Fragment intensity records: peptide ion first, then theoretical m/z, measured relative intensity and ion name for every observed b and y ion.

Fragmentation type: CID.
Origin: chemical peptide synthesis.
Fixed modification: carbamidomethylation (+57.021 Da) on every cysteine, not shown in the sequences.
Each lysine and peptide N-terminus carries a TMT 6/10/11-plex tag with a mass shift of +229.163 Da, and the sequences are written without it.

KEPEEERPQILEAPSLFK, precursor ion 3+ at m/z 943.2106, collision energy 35
* 358.739,100 <b2++>
* 376.276,1600 <y1>
* 471.787,300 <b4++>
* 523.344,1500 <y2>
* 536.308,200 <b5++>
* 587.428,2400 <b1>
* 600.829,500 <b6++>
* 636.428,600 <y3>
* 678.880,2700 <b7++>
* 716.471,5400 <b2>
* 723.460,500 <y4>
* 727.406,300 <b8++>
* 736.440,200 <y11++>
* 791.435,600 <b9++>
* 813.523,400 <b3>
* 814.490,3401 <y12++>
* 820.513,5098 <y5>
* 847.978,700 <b10++>
* 879.012,10000 <y13++>
* 891.550,8501 <y6>
* 904.520,900 <b11++>
* 942.566,100 <b4>
* 943.533,200 <y14++>
* 969.041,4099 <b12++>
* 1004.559,2000 <b13++>
* 1008.054,200 <y15++>
* 1020.593,1100 <y7>
* 1053.086,300 <b14++>
* 1056.581,5098 <y16++>
* 1071.609,5298 <b5>
* 1096.602,800 <b15++>
* 1121.102,1100 <y17++>
* 1133.677,1200 <y8>
* 1153.144,800 <b16++>
* 1200.651,1801 <b6>
* 1226.678,1600 <b17++>
* 1246.761,500 <y9>
* 1356.752,300 <b7>
* 1453.805,100 <b8>
* 1471.872,2400 <y11>
* 1627.973,100 <y12>
* 1757.016,200 <y13>
* 1937.074,300 <b12>

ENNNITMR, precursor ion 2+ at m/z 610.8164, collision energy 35
* 175.119,1538 <y1>
* 306.159,1692 <y2>
* 359.213,3691 <b1>
* 407.207,1692 <y3>
* 431.714,154 <y7++>
* 473.256,2461 <b2>
* 520.291,1384 <y4>
* 587.299,4153 <b3>
* 634.334,1846 <y5>
* 701.342,10000 <b4>
* 748.377,2000 <y6>
* 814.426,10000 <b5>
* 862.420,8154 <y7>
* 915.473,8306 <b6>
* 1046.514,5229 <b7>

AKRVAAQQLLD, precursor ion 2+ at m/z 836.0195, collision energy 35
* 301.207,200 <b1>
* 488.271,100 <y4>
* 492.840,200 <b5++>
* 507.291,100 <y9++>
* 528.358,400 <b6++>
* 592.387,1600 <b7++>
* 616.330,100 <y5>
* 656.417,4700 <b8++>
* 658.465,200 <b2>
* 685.919,200 <y10++>
* 712.959,8599 <b9++>
* 758.404,700 <y7>
* 769.501,10000 <b10++>
* 814.566,800 <b3>
* 984.672,400 <b5>
* 1013.574,200 <y9>
* 1055.709,300 <b6>
* 1183.768,300 <b7>
* 1311.826,100 <b8>
* 1370.832,100 <y10>
* 1424.910,100 <b9>

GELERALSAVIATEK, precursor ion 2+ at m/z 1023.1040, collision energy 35
* 376.276,7778 <y1>
* 416.234,1729 <b2>
* 499.795,247 <b7++>
* 505.318,3210 <y2>
* 529.318,1852 <b3>
* 543.311,247 <b8++>
* 578.830,988 <b9++>
* 580.858,123 <y9++>
* 606.366,5430 <y3>
* 616.377,247 <y10++>
* 628.364,1729 <b10++>
* 658.361,2715 <b4>
* 677.403,7407 <y4>
* 684.906,1482 <b11++>
* 694.427,5928 <y11++>
* 720.425,1729 <b12++>
* 758.948,1111 <y12++>
* 770.948,864 <b13++>
* 790.487,6421 <y5>
* 814.462,3457 <b5>
* 815.490,9751 <y13++>
* 835.470,2839 <b14++>
* 880.012,494 <y14++>
* 885.499,1729 <b6>
* 889.556,3086 <y6>
* 960.593,3579 <y7>
* 998.583,3086 <b7>
* 1047.625,3210 <y8>
* 1085.615,1357 <b8>
* 1156.652,2222 <b9>
* 1160.709,2469 <y9>
* 1231.746,4939 <y10>
* 1255.721,5186 <b10>
* 1368.805,7285 <b11>
* 1387.847,2839 <y11>
* 1439.842,5308 <b12>
* 1516.890,1111 <y12>
* 1540.890,2469 <b13>
* 1629.974,741 <y13>
* 1669.932,10000 <b14>

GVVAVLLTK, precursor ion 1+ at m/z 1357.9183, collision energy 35
* 386.260,600 <b2>
* 477.323,1400 <y2>
* 485.328,2300 <b3>
* 556.366,5601 <b4>
* 590.407,2000 <y3>
* 655.434,8101 <b5>
* 703.492,3101 <y4>
* 768.518,10000 <b6>
* 802.560,1600 <y5>
* 873.597,2200 <y6>
* 881.602,7300 <b7>
* 972.665,1400 <y7>
* 982.650,3899 <b8>
* 1071.734,500 <y8>

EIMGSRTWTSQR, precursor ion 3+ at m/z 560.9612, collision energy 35
* 175.119,1688 <y1>
* 303.178,390 <y2>
* 339.172,260 <y5++>
* 359.213,2338 <b1>
* 390.210,1559 <y3>
* 452.250,4285 <b6++>
* 467.746,519 <y7++>
* 472.297,3506 <b2>
* 491.257,4417 <y4>
* 502.773,1169 <b7++>
* 511.262,649 <y8++>
* 539.773,3118 <y9++>
* 595.813,2078 <b8++>
* 603.337,2727 <b3>
* 605.293,1818 <y10++>
* 646.337,3506 <b9++>
* 660.359,2727 <b4>
* 661.835,4934 <y11++>
* 677.337,4417 <y5>
* 689.853,3506 <b10++>
* 747.391,1688 <b5>
* 753.882,10000 <b11++>
* 778.384,5195 <y6>
* 1004.540,260 <b7>